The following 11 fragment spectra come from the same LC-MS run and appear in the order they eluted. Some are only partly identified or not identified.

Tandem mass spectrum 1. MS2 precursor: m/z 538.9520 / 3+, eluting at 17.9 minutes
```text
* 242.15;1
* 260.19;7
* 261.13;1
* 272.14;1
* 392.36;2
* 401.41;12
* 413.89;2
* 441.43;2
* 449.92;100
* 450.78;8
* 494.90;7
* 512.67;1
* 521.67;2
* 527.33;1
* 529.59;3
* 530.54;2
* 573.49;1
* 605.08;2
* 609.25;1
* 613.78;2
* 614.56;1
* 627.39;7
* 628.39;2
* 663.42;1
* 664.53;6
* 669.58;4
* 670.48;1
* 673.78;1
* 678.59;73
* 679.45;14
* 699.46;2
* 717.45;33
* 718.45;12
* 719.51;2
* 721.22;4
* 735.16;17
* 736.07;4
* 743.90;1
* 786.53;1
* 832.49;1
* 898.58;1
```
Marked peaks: 260.19 [y2], 717.45 [y7], 494.90 [y9^2], 627.39 [b5], 449.92 [b7^2], 521.67 [b9^2], 613.78 [b11^2], 678.59 [b12^2], 735.16 [b13^2], 664.53 [y12-H2O^2], 605.08 [b11-H2O^2], 669.58 [b12-H2O^2], 628.39 [b5 M+1], 718.45 [y7 M+1]
Plausible peptides:
- LRELDRN[Deamidated]GSPSEIK: very strong
Modifications: deamidation on N7 | Monoisotopic mass: 1613.8373 Da | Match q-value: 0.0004

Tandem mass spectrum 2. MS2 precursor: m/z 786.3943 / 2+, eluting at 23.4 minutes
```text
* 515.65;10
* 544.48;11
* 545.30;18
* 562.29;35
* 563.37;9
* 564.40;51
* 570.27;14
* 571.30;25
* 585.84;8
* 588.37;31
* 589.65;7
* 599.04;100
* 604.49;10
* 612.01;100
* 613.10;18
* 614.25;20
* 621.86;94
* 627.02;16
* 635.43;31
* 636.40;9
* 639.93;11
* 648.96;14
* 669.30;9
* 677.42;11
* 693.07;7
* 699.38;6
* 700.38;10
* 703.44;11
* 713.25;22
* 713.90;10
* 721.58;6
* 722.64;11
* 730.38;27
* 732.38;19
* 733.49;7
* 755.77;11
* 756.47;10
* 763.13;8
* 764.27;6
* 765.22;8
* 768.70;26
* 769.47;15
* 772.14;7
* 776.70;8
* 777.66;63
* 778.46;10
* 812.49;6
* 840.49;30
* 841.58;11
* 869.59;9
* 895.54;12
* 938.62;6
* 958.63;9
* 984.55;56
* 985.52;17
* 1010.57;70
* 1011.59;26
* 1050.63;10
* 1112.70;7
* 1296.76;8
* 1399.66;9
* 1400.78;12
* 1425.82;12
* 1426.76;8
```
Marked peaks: -
Plausible peptides: unidentified

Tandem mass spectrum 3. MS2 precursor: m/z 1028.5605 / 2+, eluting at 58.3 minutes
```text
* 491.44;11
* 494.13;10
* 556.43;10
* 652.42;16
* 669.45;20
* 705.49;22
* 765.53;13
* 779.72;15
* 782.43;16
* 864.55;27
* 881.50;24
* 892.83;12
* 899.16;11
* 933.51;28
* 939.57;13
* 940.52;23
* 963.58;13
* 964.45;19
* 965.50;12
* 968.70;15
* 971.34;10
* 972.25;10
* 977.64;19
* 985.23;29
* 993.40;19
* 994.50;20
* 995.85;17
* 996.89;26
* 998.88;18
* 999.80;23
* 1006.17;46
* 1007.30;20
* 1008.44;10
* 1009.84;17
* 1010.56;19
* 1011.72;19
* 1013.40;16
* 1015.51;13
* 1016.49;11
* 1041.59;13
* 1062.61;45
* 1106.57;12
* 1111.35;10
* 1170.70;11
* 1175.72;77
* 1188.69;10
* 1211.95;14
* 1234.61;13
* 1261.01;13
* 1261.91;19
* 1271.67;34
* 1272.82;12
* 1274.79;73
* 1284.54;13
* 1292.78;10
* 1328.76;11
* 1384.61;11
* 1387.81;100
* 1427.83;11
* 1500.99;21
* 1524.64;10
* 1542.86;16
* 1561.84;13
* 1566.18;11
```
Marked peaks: 491.44 [y4], 705.49 [y6], 933.51 [y8], 1062.61 [y9], 1175.72 [y10], 1274.79 [y11], 1387.81 [y12], 1500.99 [y13], 556.43 [b5], 669.45 [b6], 782.43 [b7], 881.50 [b8], 652.42 [b6-NH3], 765.53 [b7-NH3], 864.55 [b8-NH3], 977.64 [b9-NH3]
Plausible peptides:
- VIDNNIIVLEDLTLD[Carbamidomethyl]TAK: moderate

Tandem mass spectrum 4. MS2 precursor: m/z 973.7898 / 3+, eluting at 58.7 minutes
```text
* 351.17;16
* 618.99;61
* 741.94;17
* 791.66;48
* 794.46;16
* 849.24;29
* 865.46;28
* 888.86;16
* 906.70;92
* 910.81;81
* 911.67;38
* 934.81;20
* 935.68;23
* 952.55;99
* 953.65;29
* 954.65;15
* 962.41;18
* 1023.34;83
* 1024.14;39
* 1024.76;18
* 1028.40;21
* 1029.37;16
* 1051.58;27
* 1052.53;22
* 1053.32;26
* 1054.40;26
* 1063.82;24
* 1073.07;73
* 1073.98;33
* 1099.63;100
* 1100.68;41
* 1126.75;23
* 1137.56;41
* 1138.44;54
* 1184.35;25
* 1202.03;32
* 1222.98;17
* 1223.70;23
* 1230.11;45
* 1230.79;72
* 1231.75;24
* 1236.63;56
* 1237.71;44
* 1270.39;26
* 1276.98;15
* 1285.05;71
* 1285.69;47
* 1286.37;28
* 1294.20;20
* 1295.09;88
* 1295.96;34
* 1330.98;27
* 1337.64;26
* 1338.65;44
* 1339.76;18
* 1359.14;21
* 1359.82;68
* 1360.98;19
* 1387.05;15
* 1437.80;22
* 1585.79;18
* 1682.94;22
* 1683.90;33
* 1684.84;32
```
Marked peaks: 351.17 [y3], 794.46 [y7], 865.46 [y8], 952.55 [y9], 1099.63 [y10], 1236.63 [y11], 618.99 [y11^2], 741.94 [y13^2], 791.66 [y14^2], 849.24 [y15^2], 906.70 [y16^2], 1051.58 [b9], 1223.70 [b11], 1338.65 [b12], 1437.80 [b13], 1683.90 [b15], 910.81 [b16^2], 1028.40 [b18^2], 1063.82 [b19^2], 1184.35 [b21^2], 1285.05 [b23^2], 1387.05 [b25^2], 953.65 [y9 M+1], 1052.53 [b9 M+1], 1100.68 [y10 M+1], 1237.71 [y11 M+1], 1339.76 [b12 M+1], 1684.84 [b15 M+1]
Plausible peptides:
- GFGFIEREN[Deamidated]GDDVFVHFSAIQSDGFK: strong
Modifications: deamidation on N9 | Monoisotopic mass: 2918.3511 Da | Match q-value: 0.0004

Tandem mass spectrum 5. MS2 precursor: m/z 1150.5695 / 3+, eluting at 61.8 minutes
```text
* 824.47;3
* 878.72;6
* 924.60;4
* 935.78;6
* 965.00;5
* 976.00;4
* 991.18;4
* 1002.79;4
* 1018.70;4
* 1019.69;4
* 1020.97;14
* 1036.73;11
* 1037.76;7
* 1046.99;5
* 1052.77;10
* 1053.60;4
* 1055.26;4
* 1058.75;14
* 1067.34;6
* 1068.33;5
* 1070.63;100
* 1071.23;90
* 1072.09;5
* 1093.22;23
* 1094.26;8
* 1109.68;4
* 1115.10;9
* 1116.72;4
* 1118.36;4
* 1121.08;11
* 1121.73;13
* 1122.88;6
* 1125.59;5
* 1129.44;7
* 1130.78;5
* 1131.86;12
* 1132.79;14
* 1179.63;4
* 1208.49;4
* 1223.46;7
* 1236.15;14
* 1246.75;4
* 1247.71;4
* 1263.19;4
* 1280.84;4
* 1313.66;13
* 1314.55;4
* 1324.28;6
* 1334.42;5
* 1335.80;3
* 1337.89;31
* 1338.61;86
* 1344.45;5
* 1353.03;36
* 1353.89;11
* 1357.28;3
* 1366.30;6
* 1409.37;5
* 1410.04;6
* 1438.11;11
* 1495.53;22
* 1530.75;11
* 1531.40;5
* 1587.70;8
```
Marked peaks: 1115.10 [y19^2], 1324.28 [y23^2], 1353.03 [y24^2], 1409.37 [y25^2], 1438.11 [y26^2], 1495.53 [y27^2], 1530.75 [y28^2], 1020.97 [y28^3], 1070.63 [y9-NH3], 1337.89 [b25-H2O^2], 1052.77 [y29-H2O^3 or b20^2], 1058.75 [y18^2 or y29^3], 1587.70 [y13 or y29^2]
Plausible peptides:
- YLLAN[Deamidated]GLGSDTDIAVQDDIEEEESLDIVRQK: weak
- YLLANGLGSDTDIAVQDDIEEEESLDIVRQK via the M+1 peak: very weak
- YLLANGLGSDTDIAVQ[Deamidated]DDIEEEESLDIVRQK: very weak

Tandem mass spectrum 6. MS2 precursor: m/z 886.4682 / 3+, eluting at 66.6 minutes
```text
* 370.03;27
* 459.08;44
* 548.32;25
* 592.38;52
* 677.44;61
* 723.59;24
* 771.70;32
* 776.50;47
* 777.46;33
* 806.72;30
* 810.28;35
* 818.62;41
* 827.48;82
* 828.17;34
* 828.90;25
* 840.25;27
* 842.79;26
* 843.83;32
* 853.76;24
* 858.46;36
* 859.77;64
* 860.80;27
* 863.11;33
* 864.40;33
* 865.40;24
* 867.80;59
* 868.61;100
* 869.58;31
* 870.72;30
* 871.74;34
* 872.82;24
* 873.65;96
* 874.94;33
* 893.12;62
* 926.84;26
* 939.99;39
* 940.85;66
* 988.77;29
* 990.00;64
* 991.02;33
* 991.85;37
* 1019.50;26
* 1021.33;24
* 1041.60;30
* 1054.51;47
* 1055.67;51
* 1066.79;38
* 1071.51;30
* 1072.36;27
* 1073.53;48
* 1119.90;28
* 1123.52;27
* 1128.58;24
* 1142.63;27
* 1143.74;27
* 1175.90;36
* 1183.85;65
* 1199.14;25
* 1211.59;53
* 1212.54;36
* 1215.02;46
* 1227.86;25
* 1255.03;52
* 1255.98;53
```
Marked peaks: 677.44 [y7], 776.50 [y8], 873.65 [y9], 1183.85 [y13], 592.38 [y13^2], 771.70 [y16^2], 828.17 [y17^2], 871.74 [y18^2], 843.83 [b17^2], 893.12 [b18^2], 1227.86 [b25^2]
Plausible peptides:
- ALN[Deamidated]GMDSLLSIVQMPGGVPVATTSIGK: weak
- ALNGMDSLLSIVQ[Deamidated]MPGGVPVATTSIGK: very weak
The fragments leave the site open.

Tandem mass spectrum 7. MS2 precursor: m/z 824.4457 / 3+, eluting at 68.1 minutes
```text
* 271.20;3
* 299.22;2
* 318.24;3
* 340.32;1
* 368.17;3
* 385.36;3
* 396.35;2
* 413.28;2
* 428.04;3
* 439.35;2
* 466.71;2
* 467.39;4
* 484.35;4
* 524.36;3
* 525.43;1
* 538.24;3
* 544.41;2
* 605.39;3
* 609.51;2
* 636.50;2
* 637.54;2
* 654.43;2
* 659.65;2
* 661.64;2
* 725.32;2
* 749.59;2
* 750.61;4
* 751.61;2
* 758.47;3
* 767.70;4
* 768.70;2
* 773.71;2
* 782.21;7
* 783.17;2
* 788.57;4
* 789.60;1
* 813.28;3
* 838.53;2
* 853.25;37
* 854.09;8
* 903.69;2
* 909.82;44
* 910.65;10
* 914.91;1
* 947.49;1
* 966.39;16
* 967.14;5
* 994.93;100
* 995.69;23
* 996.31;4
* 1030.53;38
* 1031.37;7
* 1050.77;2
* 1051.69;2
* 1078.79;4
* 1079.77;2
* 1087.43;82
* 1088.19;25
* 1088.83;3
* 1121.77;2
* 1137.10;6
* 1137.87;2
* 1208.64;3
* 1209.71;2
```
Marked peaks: 788.57 [y6], 1121.77 [y9], 1208.64 [y10], 661.64 [y11^2], 853.25 [y15^2], 909.82 [y16^2], 966.39 [y17^2], 994.93 [y18^2], 1030.53 [y19^2], 1087.43 [y20^2], 299.22 [b4], 413.28 [b5], 484.35 [b6], 654.43 [b8], 767.70 [b9], 396.35 [b5-NH3], 467.39 [b6-NH3], 524.36 [b7-NH3], 637.54 [b8-NH3], 749.59 [b9-H2O], 750.61 [b9-NH3], 525.43 [b7-NH3 M+1], 751.61 [b9-NH3 M+1], 768.70 [b9 M+1], 789.60 [y6 M+1], 1209.71 [y10 M+1]
Plausible peptides:
- AGAVNAGLLAAQILSAFDED[Carbamidomethyl]LARK: very weak
- AGAVNAGLLAAQILSAFDE[Carbamidomethyl]DLARK: very weak
- AGAVNAGLLAAQILSAFD[Carbamidomethyl]EDLARK: very weak
The fragments leave the site open.

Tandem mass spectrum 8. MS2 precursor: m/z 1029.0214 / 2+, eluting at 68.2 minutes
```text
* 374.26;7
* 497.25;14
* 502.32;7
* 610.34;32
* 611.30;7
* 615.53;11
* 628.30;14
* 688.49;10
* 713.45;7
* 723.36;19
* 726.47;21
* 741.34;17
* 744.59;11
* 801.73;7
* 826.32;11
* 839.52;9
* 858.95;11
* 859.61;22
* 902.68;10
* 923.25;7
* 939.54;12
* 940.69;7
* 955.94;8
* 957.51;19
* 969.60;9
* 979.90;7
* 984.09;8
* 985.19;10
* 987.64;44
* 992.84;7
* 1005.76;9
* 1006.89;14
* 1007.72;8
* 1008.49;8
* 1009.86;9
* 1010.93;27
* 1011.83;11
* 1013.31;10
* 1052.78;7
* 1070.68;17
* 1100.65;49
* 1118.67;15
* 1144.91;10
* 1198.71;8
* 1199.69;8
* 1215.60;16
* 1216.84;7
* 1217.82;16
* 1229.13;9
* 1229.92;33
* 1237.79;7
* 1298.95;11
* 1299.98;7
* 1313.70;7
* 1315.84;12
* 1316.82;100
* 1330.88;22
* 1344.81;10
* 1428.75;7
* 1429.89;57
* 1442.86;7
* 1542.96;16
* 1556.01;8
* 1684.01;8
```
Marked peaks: 374.26 [y3], 502.32 [y4], 615.53 [y5], 744.59 [y6], 859.61 [y7], 987.64 [y8], 1100.65 [y9], 1229.92 [y10], 1316.82 [y11], 1429.89 [y12], 1542.96 [y13], 628.30 [b6], 957.51 [b9], 1070.68 [b10], 1198.71 [b11], 1313.70 [b12], 1442.86 [b13], 1556.01 [b14], 1684.01 [b15], 726.47 [y6-H2O], 969.60 [y8-H2O], 497.25 [b5-H2O], 610.34 [b6-H2O], 723.36 [b7-H2O], 939.54 [b9-H2O], 1052.78 [b10-H2O], 713.45 [a7]
Plausible peptides:
- EGAEQIISEIQN[Deamidated]Q[Deamidated]LQNLK: strong
- EGAEQIISEIQ[Deamidated]NQ[Deamidated]LQNLK: very weak
The fragments leave the site open.
Modifications: deamidation on N12 and deamidation on Q13 | Monoisotopic mass: 2056.0324 Da | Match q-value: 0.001

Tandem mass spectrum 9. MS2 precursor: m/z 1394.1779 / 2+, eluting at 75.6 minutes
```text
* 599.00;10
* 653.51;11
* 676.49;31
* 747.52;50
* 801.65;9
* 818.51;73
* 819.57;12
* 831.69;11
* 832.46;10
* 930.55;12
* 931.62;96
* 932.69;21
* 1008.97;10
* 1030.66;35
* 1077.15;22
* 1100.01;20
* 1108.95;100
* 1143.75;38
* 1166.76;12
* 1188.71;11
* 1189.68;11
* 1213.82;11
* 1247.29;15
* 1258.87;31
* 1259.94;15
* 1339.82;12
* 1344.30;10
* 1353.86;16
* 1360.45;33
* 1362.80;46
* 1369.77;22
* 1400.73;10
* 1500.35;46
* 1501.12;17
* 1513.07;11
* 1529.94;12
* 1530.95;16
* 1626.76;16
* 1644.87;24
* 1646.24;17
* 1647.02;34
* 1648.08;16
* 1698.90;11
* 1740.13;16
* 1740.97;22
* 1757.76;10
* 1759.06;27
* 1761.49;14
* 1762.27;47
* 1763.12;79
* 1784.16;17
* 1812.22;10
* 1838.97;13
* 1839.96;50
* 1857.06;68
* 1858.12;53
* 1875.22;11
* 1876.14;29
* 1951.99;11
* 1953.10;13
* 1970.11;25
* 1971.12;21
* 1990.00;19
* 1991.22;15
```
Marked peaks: 676.49 [y6], 747.52 [y7], 818.51 [y8], 931.62 [y9], 1030.66 [y10], 1143.75 [y11], 1258.87 [y12], 1647.02 [y15], 1762.27 [y16], 1875.22 [y17], 1990.00 [y18], 1108.95 [y20^2], 1529.94 [b13], 1644.87 [b14], 1857.06 [b16], 1970.11 [b17], 1626.76 [b14-H2O], 1740.97 [b15-NH3], 1838.97 [b16-H2O], 1839.96 [b16-NH3], 1951.99 [b17-H2O], 819.57 [y8 M+1], 932.69 [y9 M+1], 1259.94 [y12 M+1], 1648.08 [y15 M+1], 1858.12 [b16 M+1], 1953.10 [b17-H2O M+1], 1971.12 [b17 M+1]
Plausible peptides:
- EEVVDPEDIDM[Oxidation]LQDLVLAATN[Deamidated]EALK: strong
Modifications: oxidation on M11 and deamidation on N21 | Monoisotopic mass: 2786.3419 Da | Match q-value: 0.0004

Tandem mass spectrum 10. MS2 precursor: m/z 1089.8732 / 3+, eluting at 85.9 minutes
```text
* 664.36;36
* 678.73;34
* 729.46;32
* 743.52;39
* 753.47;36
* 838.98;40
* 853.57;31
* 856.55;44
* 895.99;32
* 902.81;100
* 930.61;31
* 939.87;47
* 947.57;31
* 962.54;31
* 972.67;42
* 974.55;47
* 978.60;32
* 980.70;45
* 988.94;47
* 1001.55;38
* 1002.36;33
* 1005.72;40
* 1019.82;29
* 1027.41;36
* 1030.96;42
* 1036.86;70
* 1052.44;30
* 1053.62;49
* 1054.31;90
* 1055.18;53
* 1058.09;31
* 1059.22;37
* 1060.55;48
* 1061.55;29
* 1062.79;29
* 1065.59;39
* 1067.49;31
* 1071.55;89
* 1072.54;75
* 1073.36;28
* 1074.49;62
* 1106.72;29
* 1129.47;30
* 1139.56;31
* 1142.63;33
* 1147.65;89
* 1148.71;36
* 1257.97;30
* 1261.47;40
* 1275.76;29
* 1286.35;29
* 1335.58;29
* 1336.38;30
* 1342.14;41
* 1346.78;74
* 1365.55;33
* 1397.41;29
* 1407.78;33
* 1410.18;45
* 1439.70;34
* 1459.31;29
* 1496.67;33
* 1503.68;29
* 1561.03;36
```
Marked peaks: 1147.65 [y10], 1346.78 [y12], 1030.96 [y19^2], 1106.72 [b11], 1365.55 [b14], 1060.55 [b21^2], 1439.70 [b28^2], 1496.67 [b29^2], 1561.03 [b30^2], 1129.47 [y10-H2O], 1275.76 [b25^2 or y11], 1148.71 [y10 M+1]
Plausible peptides:
- SIM[Oxidation]GLMSLAVSTGTEVTLIAQGEDEQEALEK via the M+1 peak: weak
- SIMGLM[Oxidation]SLAVSTGTEVTLIAQGEDEQEALEK via the M+1 peak: very weak
The fragments leave the site open.

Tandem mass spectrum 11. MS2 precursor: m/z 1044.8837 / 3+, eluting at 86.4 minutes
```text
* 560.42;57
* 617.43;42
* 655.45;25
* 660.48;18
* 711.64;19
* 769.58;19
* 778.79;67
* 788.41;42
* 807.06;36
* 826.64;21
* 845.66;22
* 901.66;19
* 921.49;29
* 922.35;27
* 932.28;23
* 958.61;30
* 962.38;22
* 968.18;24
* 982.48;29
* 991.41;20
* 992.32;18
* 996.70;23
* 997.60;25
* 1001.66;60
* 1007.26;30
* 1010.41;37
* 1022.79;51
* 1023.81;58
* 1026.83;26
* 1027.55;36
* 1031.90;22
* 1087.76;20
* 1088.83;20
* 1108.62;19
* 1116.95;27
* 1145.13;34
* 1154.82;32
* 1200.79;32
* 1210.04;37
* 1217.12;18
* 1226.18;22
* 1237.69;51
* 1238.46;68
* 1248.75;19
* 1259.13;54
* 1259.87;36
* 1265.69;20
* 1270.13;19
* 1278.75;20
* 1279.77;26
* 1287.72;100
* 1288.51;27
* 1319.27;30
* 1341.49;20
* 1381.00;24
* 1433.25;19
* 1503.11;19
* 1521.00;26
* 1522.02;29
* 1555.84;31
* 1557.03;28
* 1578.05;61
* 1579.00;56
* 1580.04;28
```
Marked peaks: -
Plausible peptides: no confident match

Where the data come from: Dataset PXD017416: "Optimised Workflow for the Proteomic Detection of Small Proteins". Derived from Bacillus subtilis subsp. subtilis str. 168. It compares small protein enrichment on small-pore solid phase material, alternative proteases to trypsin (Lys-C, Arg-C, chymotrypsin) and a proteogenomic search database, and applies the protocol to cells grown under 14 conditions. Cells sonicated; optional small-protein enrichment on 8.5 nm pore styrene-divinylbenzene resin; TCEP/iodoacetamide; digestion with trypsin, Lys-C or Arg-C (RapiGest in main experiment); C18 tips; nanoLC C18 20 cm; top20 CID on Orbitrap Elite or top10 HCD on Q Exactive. The sample: strain: 168 trp+; material: cells (intracellular proteins); extract: Lys-C digest; method: LTQ Orbitrap Elite, CID. Peptides were generated by digestion with trypsin. Fragmentation by CID. Low-resolution MS/MS; allow 0.5 m/z on fragment masses.